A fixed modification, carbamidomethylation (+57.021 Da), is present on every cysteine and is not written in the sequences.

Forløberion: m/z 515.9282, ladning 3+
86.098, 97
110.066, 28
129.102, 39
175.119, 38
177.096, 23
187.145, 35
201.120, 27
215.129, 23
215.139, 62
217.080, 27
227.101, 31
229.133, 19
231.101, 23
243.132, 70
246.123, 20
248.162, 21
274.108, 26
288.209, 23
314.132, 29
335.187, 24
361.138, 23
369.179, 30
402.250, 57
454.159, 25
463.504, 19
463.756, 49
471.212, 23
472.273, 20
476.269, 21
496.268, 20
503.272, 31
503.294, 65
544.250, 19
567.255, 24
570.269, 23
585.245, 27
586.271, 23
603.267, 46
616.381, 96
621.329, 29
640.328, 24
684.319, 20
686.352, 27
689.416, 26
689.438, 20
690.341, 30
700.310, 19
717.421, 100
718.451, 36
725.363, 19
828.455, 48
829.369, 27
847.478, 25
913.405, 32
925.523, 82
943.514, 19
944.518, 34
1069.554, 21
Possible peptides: {"LESEGSPETLTNLR": 0.99}
Molecular formula: C64H108N18O26
Monoisotopic mass: 1544.7682 Da
Cleavages seen: 8 of 13
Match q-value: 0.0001
Protein: Very-long-chain (3R)-3-hydroxyacyl-CoA dehydratase 3 (HACD3, Q9P035)
Species: Homo sapiens
Neutral mass: 1544.763 Da
Residues whose order the peaks leave open: L1-E2, S3-S6, N12-L13
Fragment ions:
86.098, 97 imm. L/I
110.066, 28 n/a
129.102, 39 n/a
175.119, 38 y1
177.096, 23 n/a
187.145, 35 n/a
201.120, 27 n/a
215.129, 23 n/a
215.139, 62 a2
217.080, 27 n/a
227.101, 31 int. PE
229.133, 19 n/a
231.101, 23 n/a
243.132, 70 b2
246.123, 20 n/a
248.162, 21 n/a
274.108, 26 n/a
288.209, 23 n/a
314.132, 29 n/a
335.187, 24 n/a
361.138, 23 int. SEGS
369.179, 30 n/a
402.250, 57 y3
454.159, 25 n/a
463.504, 19 n/a
463.756, 49 y8-NH3^2+
471.212, 23 n/a
472.273, 20 y8^2+
476.269, 21 n/a
496.268, 20 n/a
503.272, 31 n/a
503.294, 65 y4
544.250, 19 n/a
567.255, 24 n/a
570.269, 23 n/a
585.245, 27 b6-H2O
586.271, 23 n/a
603.267, 46 b6
616.381, 96 y5
621.329, 29 n/a
640.328, 24 n/a
684.319, 20 n/a
686.352, 27 n/a
689.416, 26 n/a
689.438, 20 n/a
690.341, 30 n/a
700.310, 19 b7
717.421, 100 y6
718.451, 36 n/a
725.363, 19 n/a
828.455, 48 y7-H2O
829.369, 27 b8
847.478, 25 n/a
913.405, 32 n/a
925.523, 82 y8-H2O
943.514, 19 y8
944.518, 34 n/a
1069.554, 21 y10-H2O

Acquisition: Source organism: Homo sapiens. Experimental condition: strain: 201B7 induced pluripotent stem cell line (passage 32); material: cell lysate tryptic digest. Digestion of the proteins employed trypsin. Source instrument: TripleTOF 5600.